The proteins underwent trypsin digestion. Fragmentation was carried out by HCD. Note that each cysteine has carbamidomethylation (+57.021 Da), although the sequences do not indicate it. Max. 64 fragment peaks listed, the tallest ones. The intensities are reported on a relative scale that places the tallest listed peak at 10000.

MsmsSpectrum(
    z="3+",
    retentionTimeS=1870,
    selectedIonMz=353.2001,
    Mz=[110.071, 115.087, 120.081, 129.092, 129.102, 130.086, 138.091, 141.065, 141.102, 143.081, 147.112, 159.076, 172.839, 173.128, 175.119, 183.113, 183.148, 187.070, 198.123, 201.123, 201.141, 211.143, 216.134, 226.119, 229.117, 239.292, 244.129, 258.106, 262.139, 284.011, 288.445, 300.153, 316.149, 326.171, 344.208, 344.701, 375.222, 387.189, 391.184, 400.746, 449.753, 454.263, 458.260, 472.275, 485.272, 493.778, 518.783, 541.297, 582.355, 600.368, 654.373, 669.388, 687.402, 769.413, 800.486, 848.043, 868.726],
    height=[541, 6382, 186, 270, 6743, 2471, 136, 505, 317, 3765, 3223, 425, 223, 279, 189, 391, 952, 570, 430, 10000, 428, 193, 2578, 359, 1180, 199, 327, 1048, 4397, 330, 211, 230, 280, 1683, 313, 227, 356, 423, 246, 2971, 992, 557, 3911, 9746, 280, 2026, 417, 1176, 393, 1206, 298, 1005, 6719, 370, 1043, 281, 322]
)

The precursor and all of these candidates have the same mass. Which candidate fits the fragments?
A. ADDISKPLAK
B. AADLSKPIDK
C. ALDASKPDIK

Selected: B, AADLSKPIDK.

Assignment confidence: confident
What each peak is:
ion	m/z
a2	115.09
y1-H2O	129.10
y1-NH3	130.09
b2	143.08
y1	147.11
AD-CO internal	159.08
LS-CO internal	173.13
LS-H2O internal	183.11
PI-CO internal	183.15
AD internal	187.07
SK-H2O internal	198.12
LS internal	201.12
PI internal	211.14
SK internal	216.13
DL internal	229.12
y2-H2O	244.13
b3	258.11
y2	262.14
ADL internal	300.15
DLS internal	316.15
PID internal	326.17
y6++	344.21
y3	375.22
ADLS internal	387.19
y7++	400.75
y4-H2O	454.26
y8++	458.26
y4	472.28
y9++	493.78
y5-H2O	582.36
y5	600.37
y6-H2O	669.39
y6	687.40
y7	800.49